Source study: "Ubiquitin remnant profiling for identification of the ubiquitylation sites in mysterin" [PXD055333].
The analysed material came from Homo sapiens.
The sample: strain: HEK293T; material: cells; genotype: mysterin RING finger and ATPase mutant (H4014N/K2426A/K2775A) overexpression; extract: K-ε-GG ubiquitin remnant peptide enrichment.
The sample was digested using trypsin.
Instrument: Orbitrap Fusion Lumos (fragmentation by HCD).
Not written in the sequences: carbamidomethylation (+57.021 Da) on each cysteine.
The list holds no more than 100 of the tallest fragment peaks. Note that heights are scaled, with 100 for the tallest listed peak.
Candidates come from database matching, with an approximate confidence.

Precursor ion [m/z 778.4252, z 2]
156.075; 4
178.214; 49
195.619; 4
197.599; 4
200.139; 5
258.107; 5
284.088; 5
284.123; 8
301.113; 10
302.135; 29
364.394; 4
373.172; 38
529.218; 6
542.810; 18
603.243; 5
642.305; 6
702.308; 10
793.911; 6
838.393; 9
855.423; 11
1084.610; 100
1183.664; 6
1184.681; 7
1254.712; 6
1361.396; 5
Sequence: (+42.01)-STAAVPELK(+114.04)QISR
Confidence: probable
PTMs: acetylation on the N-terminus and a diglycine remnant of ubiquitin on K9; Molecular formula: C66H114N20O23; Calculated mass: 1554.8366 Da; Mass error: -0.5 ppm; Bonds covered: 3 of 12; Protein's organism: Homo sapiens
Peaks accounted for: b3-H2O (284.123) | b3 (302.135) | b4 (373.172) | y8++ (542.810) | y8 (1084.610) | y10 (1254.712)